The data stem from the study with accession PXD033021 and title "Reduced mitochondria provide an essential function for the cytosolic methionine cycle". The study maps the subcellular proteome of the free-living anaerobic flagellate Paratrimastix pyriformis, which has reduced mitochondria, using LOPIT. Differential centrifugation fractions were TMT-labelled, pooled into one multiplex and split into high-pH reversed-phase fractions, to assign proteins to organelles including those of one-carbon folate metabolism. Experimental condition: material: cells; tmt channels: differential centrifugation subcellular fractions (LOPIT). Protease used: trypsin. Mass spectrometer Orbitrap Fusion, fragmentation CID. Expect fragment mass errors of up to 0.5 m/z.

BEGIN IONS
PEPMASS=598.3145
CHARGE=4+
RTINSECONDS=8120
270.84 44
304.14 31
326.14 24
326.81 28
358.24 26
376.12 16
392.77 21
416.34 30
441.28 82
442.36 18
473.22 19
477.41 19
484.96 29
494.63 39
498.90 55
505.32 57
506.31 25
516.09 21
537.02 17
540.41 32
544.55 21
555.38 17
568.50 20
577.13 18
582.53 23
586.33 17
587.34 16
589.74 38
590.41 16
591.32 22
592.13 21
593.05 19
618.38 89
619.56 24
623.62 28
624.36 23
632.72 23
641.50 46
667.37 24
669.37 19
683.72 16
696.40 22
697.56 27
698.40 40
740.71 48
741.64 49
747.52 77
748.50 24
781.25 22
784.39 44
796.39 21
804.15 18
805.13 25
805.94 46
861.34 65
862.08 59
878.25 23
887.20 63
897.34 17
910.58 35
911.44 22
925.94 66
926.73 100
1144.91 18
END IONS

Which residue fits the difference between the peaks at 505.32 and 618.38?
Taking the difference yields 113.06, in agreement with leucine or isoleucine (L/I), residue mass 113.08.

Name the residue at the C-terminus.
Arginine, R.

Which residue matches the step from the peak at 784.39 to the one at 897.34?
With a residue mass of 113.08, leucine or isoleucine (L/I) matches the gap of 112.95.

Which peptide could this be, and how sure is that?
[TMT6plex]-QFLYEFSHIVIDEVHER, 99%

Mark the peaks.
m/z 304.14: y2
m/z 441.28: y3
m/z 540.41: y4
m/z 270.84: y4++
m/z 669.37: y5
m/z 784.39: y6
m/z 392.77: y6++
m/z 897.34: y7
m/z 498.90: y8++
m/z 555.38: y9++
m/z 667.37: y11++
m/z 740.71: y12++
m/z 494.63: y12+++
m/z 887.20: y14++
m/z 358.24: b1
m/z 505.32: b2
m/z 618.38: b3
m/z 910.58: b5
m/z 641.50: b8++
m/z 747.52: b10++
m/z 804.15: b11++
m/z 861.34: b12++
m/z 925.94: b13++
m/z 477.41: a2
m/z 590.41: a3
m/z 442.36: y3 13C
m/z 506.31: b2 13C
m/z 619.56: b3 13C
m/z 911.44: b5 13C

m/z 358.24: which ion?
Assignment for m/z 358.24: b1, i.e. the first residue (Q), charge 1+.